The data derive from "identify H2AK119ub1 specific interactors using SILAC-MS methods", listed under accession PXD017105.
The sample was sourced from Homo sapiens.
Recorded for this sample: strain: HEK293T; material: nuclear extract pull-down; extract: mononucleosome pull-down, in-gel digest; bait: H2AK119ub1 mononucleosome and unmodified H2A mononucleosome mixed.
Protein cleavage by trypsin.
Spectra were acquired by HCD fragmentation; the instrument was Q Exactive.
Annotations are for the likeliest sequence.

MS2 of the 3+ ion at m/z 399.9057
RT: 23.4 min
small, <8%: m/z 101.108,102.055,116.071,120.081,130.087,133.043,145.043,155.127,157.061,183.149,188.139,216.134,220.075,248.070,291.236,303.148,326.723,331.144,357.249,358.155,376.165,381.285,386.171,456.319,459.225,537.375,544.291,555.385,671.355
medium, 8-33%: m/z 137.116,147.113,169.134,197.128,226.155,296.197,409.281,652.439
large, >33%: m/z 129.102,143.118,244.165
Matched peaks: 147.113 -> y1, 244.165 -> y2, 357.249 -> y3, 456.319 -> y4, 555.385 -> y5, 652.439 -> y6, 326.723 -> y6++, 331.144 -> b2, 129.102 -> y1-H2O, 130.087 -> y1-NH3, 226.155 -> y2-H2O, 143.118 -> a1, 303.148 -> a2, 169.134 -> int(PV-CO), 188.139 -> int(SK-CO), 197.128 -> int(PV), 216.134 -> int(SK), 220.075 -> int(C[Carbamidomethyl]S-CO), 248.070 -> int(C[Carbamidomethyl]S), 296.197 -> int(PVV), 358.155 -> int(C[Carbamidomethyl]SK-H2O), 376.165 -> int(C[Carbamidomethyl]SK), 409.281 -> int(PVVL), 101.108 -> K immonium, 133.043 -> C(cam) immonium
ID: [Carbamidomethyl]-IC[Carbamidomethyl]SKPVVLPK, high, 90%
PTMs: carbamidomethylation on the N-terminus and carbamidomethylation on C2
Elemental formula: C54H96N14O14S
Calculated mass: 1196.6951 Da
Precursor mass error: +0.1 ppm
Cleavages seen: 7 of 9
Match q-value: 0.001
Source protein: DNA-dependent protein kinase catalytic subunit (PRKDC, P78527)
Species: Homo sapiens
Observed mass: 1196.695 Da